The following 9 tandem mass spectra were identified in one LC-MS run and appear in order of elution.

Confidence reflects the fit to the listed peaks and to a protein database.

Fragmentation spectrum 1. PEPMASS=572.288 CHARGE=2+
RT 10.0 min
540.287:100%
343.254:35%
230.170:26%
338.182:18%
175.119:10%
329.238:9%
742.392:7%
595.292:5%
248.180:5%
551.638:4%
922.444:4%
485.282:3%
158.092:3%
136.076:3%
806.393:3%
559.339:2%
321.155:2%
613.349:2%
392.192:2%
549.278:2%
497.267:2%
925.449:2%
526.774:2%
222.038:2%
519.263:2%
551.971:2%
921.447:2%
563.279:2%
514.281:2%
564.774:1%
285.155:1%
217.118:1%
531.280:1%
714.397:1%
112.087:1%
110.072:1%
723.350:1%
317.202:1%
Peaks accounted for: 175.119 y1 +R, 338.182 y2 +Y, 317.202 b1 +[TMT6plex]-S, 806.393 b6, 158.092 y1-NH3, 321.155 y2-NH3, 514.281 b4-CH4SO, 613.349 b5-CH4SO, 742.392 b6-CH4SO, 540.287 precursor-CH4SO^2, 563.279 precursor-H2O^2, 112.087 Imm-R-NH3, 136.076 Imm-Y, 230.170 whole tag
Possible peptides:
1. [TMT6plex]-SGGM[Oxidation]VEYR - probable, 90%
Modified residues: a TMT 6/10/11-plex tag on the N-terminus and oxidation on M4; Source protein: Cytosolic protein (E8L03_12360, A0ABX6NGC4); Order not fixed by the main ion series: G2-E6

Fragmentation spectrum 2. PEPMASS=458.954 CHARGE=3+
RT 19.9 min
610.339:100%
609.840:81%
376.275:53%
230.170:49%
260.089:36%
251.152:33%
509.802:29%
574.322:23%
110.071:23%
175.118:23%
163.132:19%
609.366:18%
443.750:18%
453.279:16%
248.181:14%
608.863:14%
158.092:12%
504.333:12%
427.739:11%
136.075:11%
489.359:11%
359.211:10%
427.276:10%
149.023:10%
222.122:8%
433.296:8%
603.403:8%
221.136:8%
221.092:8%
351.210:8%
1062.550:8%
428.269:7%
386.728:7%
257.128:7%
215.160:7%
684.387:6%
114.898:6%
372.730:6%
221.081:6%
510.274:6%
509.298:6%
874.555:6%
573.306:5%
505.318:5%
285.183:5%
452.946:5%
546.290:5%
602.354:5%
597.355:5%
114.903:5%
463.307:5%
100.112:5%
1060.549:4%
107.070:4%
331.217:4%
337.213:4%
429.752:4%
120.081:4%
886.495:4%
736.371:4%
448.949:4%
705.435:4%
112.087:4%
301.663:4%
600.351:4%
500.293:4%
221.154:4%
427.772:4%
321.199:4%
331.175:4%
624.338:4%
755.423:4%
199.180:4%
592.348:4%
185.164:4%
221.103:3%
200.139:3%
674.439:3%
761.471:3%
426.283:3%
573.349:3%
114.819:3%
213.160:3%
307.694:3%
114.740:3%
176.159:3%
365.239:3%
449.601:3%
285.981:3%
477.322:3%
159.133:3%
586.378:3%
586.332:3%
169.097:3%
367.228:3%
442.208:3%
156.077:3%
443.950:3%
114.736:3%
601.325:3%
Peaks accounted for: 376.275 y1 +K[TMT6plex], 489.359 y2 +I, 603.403 y3 +N, 674.439 y4 +A, 761.471 y5 +S, 874.555 y6 +I, 251.152 b2^2 +[TMT6plex]-RD, 307.694 b3^2 +I, 351.210 b4^2 +S, 386.728 b5^2 +A, 886.495 b6 +N, 443.750 b6^2, 500.293 b7^2 +I, 597.355 b3-NH3, 684.387 b4-NH3, 755.423 b5-NH3, 452.946 precursor-H2O^3, 453.279 precursor-NH3^3, 112.087 Imm-R-NH3, 230.170 whole tag
Possible peptides:
1. [TMT6plex]-RDISANIK[TMT6plex] - confident, 99%
Modified residues: a TMT 6/10/11-plex tag on the N-terminus and a TMT 6/10/11-plex tag on K8; Source protein: Small ribosomal subunit protein uS13 (rpsM, A0A6P1ZCU5); Order not fixed by the main ion series: R1-D2

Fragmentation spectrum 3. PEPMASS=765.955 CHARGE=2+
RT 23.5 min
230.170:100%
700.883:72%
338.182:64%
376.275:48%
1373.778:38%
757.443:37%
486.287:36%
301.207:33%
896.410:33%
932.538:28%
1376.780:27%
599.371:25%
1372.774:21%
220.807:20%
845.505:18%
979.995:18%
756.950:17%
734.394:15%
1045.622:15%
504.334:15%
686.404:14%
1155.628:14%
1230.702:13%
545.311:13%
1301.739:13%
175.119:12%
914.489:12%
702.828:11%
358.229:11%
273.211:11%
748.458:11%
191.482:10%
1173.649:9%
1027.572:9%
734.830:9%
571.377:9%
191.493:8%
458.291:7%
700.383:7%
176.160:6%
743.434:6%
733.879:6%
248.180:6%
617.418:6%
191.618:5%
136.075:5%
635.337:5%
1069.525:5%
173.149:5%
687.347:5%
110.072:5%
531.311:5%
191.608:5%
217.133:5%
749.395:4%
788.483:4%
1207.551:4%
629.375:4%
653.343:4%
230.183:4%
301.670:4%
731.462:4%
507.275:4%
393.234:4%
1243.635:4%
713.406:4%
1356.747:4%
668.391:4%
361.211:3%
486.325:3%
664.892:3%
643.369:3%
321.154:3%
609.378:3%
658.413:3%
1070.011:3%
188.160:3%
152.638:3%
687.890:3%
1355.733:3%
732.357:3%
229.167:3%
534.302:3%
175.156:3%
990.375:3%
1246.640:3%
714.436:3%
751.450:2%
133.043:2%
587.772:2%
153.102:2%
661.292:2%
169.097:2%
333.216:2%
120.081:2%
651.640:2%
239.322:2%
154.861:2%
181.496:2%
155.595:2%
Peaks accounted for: 376.275 y1 +K[TMT6plex], 504.334 y2 +Q, 617.418 y3 +L, 731.462 y4 +N, 788.483 y5 +G, 845.505 y6 +G, 932.538 y7 +S, 1045.622 y8 +L, 1230.702 y10 +GQ, 301.207 b1 +[TMT6plex]-A, 358.229 b2 +G, 486.287 b3 +Q, 599.371 b4 +L, 686.404 b5 +S, 914.489 b8 +GGN, 1027.572 b9 +L, 1155.628 b10 +Q, 486.325 y2-H2O, 714.436 y4-NH3, 668.391 b5-H2O, 273.211 a1, 458.291 a3, 571.377 a4, 658.413 a5, 756.950 precursor-H2O^2, 757.443 precursor-NH3^2, 230.170 whole tag
Possible peptides:
1. [TMT6plex]-AGQLSGGNLQK[TMT6plex] - confident, 99%
Modified residues: a TMT 6/10/11-plex tag on the N-terminus and a TMT 6/10/11-plex tag on K11; Order not fixed by the main ion series: none

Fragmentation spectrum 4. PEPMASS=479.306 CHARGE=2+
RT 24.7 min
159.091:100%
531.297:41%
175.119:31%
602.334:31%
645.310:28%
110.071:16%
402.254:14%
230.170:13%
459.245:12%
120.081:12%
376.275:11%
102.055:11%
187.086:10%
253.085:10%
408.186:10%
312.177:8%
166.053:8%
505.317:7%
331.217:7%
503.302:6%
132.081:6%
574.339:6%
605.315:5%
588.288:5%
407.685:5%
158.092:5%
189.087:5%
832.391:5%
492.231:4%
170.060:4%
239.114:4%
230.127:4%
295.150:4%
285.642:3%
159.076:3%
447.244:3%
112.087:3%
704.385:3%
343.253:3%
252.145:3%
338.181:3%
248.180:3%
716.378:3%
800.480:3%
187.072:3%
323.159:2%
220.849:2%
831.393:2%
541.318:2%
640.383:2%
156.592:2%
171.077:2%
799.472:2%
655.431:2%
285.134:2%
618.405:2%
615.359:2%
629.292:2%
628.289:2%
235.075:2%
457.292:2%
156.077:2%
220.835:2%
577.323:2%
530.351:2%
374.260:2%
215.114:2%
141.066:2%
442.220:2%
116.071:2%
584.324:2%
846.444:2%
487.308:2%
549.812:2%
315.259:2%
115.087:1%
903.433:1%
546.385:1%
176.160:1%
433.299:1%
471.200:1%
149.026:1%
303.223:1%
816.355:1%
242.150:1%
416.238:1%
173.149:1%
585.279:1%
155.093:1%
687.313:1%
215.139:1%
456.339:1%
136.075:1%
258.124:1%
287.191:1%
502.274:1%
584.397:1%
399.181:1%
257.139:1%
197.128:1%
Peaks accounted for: 175.119 y1 +R, 502.274 y6, 615.359 y7 +L, 343.253 b1 +[TMT6plex]-L, 456.339 b2 +L, 584.397 b4 +AG, 655.431 b5 +A, 158.092 y1-NH3, 215.114 y2-NH3, 315.259 a1, 112.087 Imm-R-NH3, 230.170 whole tag
Possible peptides:
1. [TMT6plex]-LLAGAAGR - probable, 90%
Modified residues: a TMT 6/10/11-plex tag on the N-terminus; Order not fixed by the main ion series: A3-G4, A6-G7
Probably mixed in: [TMT6plex]-TAEAWGEFHR (3+, m/z 478.25): 312.177 y2, 402.254 b2, 459.245 y3, 531.297 b3, 588.288 y4, 602.334 b4, 645.310 y5, 831.393 y6

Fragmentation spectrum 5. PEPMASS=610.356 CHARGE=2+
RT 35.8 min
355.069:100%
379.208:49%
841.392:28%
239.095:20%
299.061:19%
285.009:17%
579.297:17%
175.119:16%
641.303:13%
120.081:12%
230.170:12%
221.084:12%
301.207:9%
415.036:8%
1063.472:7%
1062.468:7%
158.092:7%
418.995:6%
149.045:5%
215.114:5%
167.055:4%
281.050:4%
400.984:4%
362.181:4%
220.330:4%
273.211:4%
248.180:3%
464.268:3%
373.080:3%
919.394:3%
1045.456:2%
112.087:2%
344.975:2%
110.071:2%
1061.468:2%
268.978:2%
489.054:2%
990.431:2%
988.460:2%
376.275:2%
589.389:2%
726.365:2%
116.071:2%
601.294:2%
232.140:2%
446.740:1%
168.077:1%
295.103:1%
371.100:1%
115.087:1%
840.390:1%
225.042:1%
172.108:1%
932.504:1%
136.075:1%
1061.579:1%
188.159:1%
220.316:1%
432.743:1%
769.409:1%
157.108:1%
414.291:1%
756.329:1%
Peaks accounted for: 175.119 y1 +R, 301.207 b1 +[TMT6plex]-A, 414.291 b2 +L, 932.504 b7, 157.108 y1-H2O, 158.092 y1-NH3, 273.211 a1, 112.087 Imm-R-NH3, 120.081 Imm-F, 230.170 whole tag
Possible peptides:
1. [TMT6plex]-ALFENAGLR - probable, 90%
Modified residues: a TMT 6/10/11-plex tag on the N-terminus; Source protein: D-alanine--D-alanine ligase (ddl, A0A6P1ZBZ4); Order not fixed by the main ion series: F3-G7
Probably mixed in: [TMT6plex]-AYDFDFGR (2+, m/z 610.30): 232.140 y2, 379.208 y3, 464.268 b2, 579.297 b3, 641.303 y5, 726.365 b4, 756.329 y6, 841.392 b5, 919.394 y7, 988.460 b6

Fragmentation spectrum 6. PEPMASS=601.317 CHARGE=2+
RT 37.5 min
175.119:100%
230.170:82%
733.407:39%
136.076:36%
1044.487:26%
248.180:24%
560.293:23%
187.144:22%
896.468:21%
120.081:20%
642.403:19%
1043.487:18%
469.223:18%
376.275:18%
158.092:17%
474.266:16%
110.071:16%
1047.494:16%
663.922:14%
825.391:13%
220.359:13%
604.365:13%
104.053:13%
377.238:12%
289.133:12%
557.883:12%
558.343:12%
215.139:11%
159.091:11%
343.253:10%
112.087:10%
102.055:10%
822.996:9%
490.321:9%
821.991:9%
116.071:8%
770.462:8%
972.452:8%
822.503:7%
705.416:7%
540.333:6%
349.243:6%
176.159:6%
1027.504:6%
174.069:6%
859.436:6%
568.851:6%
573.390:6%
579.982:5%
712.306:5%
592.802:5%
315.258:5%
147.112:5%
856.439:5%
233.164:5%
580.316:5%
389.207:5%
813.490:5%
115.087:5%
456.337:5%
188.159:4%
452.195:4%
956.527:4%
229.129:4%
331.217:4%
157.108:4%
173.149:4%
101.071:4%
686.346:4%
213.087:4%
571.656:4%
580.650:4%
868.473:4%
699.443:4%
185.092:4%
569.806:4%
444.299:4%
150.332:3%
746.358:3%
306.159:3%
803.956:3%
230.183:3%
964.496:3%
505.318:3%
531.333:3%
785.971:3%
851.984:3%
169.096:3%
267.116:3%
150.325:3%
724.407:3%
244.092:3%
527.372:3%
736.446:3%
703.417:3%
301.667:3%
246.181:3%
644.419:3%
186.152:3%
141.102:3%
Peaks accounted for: 175.119 y1 +R, 306.159 y2 +M, 469.223 y3 +Y, 712.306 y5 +NE, 825.391 y6 +L, 377.238 b1 +[TMT6plex]-F, 490.321 b2 +L, 604.365 b3 +N, 733.407 b4 +E, 896.468 b5 +Y, 1027.504 b6 +M, 157.108 y1-H2O, 158.092 y1-NH3, 289.133 y2-NH3, 452.195 y3-NH3, 349.243 a1, 705.416 a4, 868.473 a5, 592.802 precursor-NH3^2, 102.055 Imm-E, 104.053 Imm-M, 112.087 Imm-R-NH3, 120.081 Imm-F, 136.076 Imm-Y, 230.170 whole tag
Possible peptides:
1. [TMT6plex]-FLNEYMR - confident, 99%
Modified residues: a TMT 6/10/11-plex tag on the N-terminus; Source protein: Glycosyltransferase family 2 protein (DQK91_07770, A0A6P1ZHG8); Order not fixed by the main ion series: none

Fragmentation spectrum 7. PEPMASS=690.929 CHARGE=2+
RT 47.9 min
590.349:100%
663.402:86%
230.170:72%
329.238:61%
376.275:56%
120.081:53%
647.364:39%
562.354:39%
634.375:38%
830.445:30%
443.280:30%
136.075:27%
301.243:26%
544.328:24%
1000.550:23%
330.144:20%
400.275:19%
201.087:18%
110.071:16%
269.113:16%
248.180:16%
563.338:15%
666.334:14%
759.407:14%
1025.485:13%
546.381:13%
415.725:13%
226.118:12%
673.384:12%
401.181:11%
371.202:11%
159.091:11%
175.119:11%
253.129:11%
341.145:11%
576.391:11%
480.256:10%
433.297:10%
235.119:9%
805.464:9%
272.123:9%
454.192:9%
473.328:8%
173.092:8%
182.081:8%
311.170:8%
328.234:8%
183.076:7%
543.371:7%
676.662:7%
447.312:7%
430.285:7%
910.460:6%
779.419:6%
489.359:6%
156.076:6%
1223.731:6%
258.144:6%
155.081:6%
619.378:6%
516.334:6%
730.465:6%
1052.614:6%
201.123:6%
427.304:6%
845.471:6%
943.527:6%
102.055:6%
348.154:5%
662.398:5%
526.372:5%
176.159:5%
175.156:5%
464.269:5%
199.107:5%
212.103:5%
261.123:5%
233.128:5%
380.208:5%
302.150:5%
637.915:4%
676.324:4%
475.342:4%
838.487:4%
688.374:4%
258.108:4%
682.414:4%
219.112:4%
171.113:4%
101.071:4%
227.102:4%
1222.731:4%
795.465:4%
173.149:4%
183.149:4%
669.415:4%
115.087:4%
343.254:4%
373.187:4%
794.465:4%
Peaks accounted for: 376.275 y1 +K[TMT6plex], 475.342 y2 +V, 576.391 y3 +T, 838.487 y5 +FD, 1052.614 y7 +TL, 329.238 b1 +[TMT6plex]-V, 430.285 b2 +T, 543.371 b3 +L, 805.464 b5 +FD, 301.243 a1, 682.414 precursor-NH3^2, 120.081 Imm-F, 230.170 whole tag
Possible peptides:
1. [TMT6plex]-VTLFDTVK[TMT6plex] - probable, 95%
Modified residues: a TMT 6/10/11-plex tag on the N-terminus and a TMT 6/10/11-plex tag on K8; Source protein: FprA family A-type flavoprotein (DQK91_13865, A0A6P1ZEH7); Order not fixed by the main ion series: F4-D5

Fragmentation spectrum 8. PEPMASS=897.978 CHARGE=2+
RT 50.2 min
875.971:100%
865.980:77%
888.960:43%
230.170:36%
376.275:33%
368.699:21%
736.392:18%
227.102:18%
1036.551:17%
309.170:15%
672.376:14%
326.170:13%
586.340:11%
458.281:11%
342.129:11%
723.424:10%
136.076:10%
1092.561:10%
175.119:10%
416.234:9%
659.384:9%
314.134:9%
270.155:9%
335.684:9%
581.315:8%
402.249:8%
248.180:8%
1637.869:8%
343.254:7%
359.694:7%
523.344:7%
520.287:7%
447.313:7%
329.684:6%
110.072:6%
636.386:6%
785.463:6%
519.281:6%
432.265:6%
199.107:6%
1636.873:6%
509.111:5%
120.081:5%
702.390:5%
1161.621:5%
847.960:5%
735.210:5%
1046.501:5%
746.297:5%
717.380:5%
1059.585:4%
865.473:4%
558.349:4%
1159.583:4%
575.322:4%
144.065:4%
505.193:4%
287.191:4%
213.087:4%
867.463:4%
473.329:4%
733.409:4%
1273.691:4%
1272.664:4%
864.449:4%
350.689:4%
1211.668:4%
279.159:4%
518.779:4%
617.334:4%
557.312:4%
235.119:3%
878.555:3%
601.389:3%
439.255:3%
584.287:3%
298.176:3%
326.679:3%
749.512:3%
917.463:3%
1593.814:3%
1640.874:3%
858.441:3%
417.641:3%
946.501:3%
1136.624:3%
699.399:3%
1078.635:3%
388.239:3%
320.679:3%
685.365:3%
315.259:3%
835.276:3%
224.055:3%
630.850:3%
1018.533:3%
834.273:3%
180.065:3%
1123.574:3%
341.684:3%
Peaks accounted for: 175.119 y1 +R, 584.287 y4 +M[Oxidation]VY, 1123.574 y9, 343.254 b1 +[TMT6plex]-L, 458.281 b2 +D, 672.376 b4 +VD, 785.463 b5 +L, 1211.668 b9, 520.287 y4-CH4SO, 946.501 y8-CH4SO, 1059.585 y9-CH4SO, 1078.635 b8-H2O, 315.259 a1, 865.980 precursor-CH4SO^2, 136.076 Imm-Y, 230.170 whole tag
Possible peptides:
1. [TMT6plex]-LDVDLPITDM[Oxidation]VYR - probable, 90%
Modified residues: a TMT 6/10/11-plex tag on the N-terminus and oxidation on M10; Source protein: Glycerol-3-phosphate dehydrogenase [NAD(P)+] (gpsA, A0ABX6NHU0); Order not fixed by the main ion series: V3-D4, P6-D9, M10-Y12

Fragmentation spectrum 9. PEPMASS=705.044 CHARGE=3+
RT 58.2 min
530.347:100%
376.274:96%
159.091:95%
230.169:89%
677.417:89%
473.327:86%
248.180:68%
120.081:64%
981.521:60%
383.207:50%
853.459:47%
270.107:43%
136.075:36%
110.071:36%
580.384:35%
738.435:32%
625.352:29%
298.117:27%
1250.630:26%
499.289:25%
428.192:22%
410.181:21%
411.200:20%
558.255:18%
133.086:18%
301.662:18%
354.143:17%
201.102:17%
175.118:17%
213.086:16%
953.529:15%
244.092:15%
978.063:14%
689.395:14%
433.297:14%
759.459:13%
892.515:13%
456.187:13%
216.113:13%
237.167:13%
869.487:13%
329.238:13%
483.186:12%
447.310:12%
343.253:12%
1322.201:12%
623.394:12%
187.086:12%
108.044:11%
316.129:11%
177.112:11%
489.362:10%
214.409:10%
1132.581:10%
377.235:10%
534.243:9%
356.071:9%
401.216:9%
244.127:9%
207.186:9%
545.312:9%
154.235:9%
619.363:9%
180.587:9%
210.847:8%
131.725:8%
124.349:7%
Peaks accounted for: 376.274 y1 +K[TMT6plex], 473.327 y2 +P, 237.167 y2^2, 530.347 y3 +G, 677.417 y4 +F, 377.235 b1 +[TMT6plex]-F, 625.352 b3 +TF, 738.435 b4 +L, 853.459 b5 +D, 981.521 b6 +Q, 1250.630 b9 +PDG, 953.529 a6, 213.086 internal-PD, 244.092 internal-DQ, 270.107 internal-PDG, 456.187 internal-PDGW, 120.081 Imm-F, 159.091 Imm-W, 230.169 whole tag
Possible peptides:
1. [TMT6plex]-FTFLDQPDGWFGPK[TMT6plex] - confident, 99%
Modified residues: a TMT 6/10/11-plex tag on the N-terminus and a TMT 6/10/11-plex tag on K14; Order not fixed by the main ion series: T2-F3, P7-G9

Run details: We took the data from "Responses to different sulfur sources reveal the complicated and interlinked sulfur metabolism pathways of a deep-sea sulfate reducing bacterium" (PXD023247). The biological source of the sample is Oceanidesulfovibrio marinus. Conditions of this sample: run type: fraction series; strain: CS1; material: cells. Cleavage enzyme: trypsin. Instrument: Q Exactive Plus, HCD.